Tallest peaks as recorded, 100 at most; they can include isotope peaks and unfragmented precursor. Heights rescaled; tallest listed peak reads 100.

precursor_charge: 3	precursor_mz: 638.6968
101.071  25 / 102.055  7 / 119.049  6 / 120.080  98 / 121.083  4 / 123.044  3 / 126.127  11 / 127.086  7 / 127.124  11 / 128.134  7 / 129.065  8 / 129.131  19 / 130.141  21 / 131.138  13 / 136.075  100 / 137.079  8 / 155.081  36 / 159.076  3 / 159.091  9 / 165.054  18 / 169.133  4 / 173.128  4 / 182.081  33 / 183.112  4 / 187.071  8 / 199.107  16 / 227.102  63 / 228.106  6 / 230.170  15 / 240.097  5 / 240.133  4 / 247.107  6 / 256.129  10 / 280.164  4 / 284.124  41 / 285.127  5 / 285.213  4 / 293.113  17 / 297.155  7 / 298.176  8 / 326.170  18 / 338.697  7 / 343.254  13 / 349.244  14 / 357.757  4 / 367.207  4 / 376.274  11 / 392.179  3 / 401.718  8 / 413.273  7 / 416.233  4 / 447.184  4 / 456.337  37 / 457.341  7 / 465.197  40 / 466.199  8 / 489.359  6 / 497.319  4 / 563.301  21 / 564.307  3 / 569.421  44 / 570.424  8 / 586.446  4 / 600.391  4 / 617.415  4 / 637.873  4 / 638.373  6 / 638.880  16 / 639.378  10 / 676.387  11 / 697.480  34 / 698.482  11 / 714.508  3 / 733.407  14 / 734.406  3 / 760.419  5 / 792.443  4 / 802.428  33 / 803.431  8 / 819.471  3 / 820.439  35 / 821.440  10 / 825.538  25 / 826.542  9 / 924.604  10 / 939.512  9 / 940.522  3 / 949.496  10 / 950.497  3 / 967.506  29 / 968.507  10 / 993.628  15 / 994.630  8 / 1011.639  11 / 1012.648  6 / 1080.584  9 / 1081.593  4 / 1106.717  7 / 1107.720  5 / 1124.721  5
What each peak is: {"182.081": "y1 +Y", "465.197": "y4 +PGE", "343.254": "b1 +(tmt)-L", "456.337": "b2 +L", "569.421": "b3 +L", "697.480": "b4 +Q", "825.538": "b5 +Q", "924.604": "b6 +V", "1011.639": "b7 +S", "1124.721": "b8 +L", "293.113": "y2-H2O", "447.184": "y4-H2O", "993.628": "b7-H2O", "1106.717": "b8-H2O", "280.164": "SLP-H2O internal", "284.124": "PGE internal", "298.176": "SLP internal", "326.170": "PEV internal", "101.071": "immonium Q", "102.055": "immonium E", "136.075": "immonium Y", "230.170": "tag ion", "126.127": "tag reporter", "127.124": "tag reporter", "128.134": "tag reporter", "129.131": "tag reporter", "130.141": "tag reporter", "131.138": "tag reporter", "137.079": "immonium Y M+1", "285.127": "PGE internal M+1", "457.341": "b2 M+1", "466.199": "y4 M+1", "570.424": "b3 M+1", "698.482": "b4 M+1", "826.542": "b5 M+1", "994.630": "b7-H2O M+1", "1012.648": "b7 M+1", "1107.720": "b8-H2O M+1"}
Call: (tmt)-LLLQQVSLPEVPGEY
How sure: 99%
Modifications: a TMT 6/10/11-plex tag on the N-terminus | Intensity explained: 50% | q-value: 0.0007 | Source protein: Alpha-2-macroglobulin (A2M, Q7SIH1) | Residues: 1335-1349 | Taxon: Bos taurus | Residues the ladder does not order: P9-V11, P12-E14

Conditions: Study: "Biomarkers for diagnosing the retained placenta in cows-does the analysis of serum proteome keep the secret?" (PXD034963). The sample comes from Bos taurus. Sample conditions: material: serum; time: 12-24 h after calving; mixed groups: retained placenta and physiologic puerperium samples plus pooled internal standard. Enzyme: trypsin. The instrument was Q Exactive.